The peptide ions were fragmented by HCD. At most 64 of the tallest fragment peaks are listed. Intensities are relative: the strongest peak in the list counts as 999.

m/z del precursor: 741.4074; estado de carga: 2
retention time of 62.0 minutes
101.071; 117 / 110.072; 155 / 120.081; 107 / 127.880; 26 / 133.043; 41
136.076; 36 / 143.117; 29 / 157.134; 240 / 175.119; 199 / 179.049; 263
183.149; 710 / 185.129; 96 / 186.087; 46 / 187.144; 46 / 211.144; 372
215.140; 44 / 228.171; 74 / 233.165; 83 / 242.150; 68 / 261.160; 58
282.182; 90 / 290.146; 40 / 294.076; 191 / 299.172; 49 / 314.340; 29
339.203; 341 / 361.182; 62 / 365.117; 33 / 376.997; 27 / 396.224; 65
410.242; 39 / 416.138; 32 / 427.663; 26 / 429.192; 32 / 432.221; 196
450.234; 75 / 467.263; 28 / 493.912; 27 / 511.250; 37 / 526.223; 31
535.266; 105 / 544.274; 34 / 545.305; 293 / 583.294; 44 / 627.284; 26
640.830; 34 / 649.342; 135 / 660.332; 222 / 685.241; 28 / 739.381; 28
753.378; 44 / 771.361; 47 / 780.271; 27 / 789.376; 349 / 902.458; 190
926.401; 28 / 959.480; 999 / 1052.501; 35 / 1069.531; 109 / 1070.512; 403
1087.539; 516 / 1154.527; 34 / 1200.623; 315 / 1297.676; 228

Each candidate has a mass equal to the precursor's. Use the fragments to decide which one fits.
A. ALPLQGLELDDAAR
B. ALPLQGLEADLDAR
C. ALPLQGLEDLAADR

Option C, ALPLQGLEDLAADR. Matched ions (b and y): 13 for A, 13 for B and 16 for C.

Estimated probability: 0.99
Assignments: imm. Q at 101.071, a2 at 157.134, y1 at 175.119, internal-LP-CO at 183.149, b2 at 185.129, internal-QG at 186.087, internal-LP at 211.144, internal-LQ at 242.150, b3 at 282.182, y2 at 290.146, internal-LQG at 299.172, internal-PLQ at 339.203, y3 at 361.182, internal-PLQG at 396.224, y4 at 432.221, y10-H2O(2+) at 535.266, y10(2+) at 544.274, y5 at 545.305, y12-NH3(2+) at 640.830, y12(2+) at 649.342, y6 at 660.332, y7-H2O at 771.361, y7 at 789.376, y8 at 902.458, y9 at 959.480, y10-H2O at 1069.531, y10-NH3 at 1070.512, y10 at 1087.539, y11 at 1200.623, y12 at 1297.676